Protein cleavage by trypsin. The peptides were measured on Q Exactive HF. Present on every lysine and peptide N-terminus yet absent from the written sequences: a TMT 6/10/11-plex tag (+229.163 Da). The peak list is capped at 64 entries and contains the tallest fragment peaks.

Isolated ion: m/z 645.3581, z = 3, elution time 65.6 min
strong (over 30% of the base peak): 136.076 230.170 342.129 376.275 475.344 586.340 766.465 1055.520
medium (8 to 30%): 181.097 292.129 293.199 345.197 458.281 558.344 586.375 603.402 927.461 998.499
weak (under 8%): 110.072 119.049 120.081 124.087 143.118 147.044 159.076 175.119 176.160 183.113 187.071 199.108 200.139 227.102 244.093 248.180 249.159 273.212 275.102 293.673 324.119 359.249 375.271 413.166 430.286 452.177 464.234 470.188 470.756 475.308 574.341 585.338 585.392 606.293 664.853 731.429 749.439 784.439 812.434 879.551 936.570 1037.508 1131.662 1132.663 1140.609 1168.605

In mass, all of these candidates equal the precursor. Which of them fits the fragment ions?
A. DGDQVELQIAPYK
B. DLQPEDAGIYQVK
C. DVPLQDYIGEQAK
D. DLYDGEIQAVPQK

Choice B (DLQPEDAGIYQVK).

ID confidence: 99%
Fragment assignments: 136.076 imm. Y, 159.076 int(DA-CO), 187.071 int(DA), 199.108 int(PE-CO), 227.102 int(PE), 230.170 tag ion, 244.093 int(DAG), 292.129 int(YQ), 324.119 int(PED-H2O), 342.129 int(PED), 345.197 b1, 359.249 y1-NH3, 376.275 y1, 413.166 int(PEDA), 430.286 a2, 458.281 b2, 470.188 int(QPED), 475.344 y2, 558.344 a3, 585.392 y3-H2O, 586.340 b3, 586.375 y3-NH3, 603.402 y3, 749.439 y4-NH3, 766.465 y4, 784.439 a5, 812.434 b5, 879.551 y5, 927.461 b6, 936.570 y6, 998.499 b7, 1037.508 b8-H2O, 1055.520 b8, 1140.609 a9, 1168.605 b9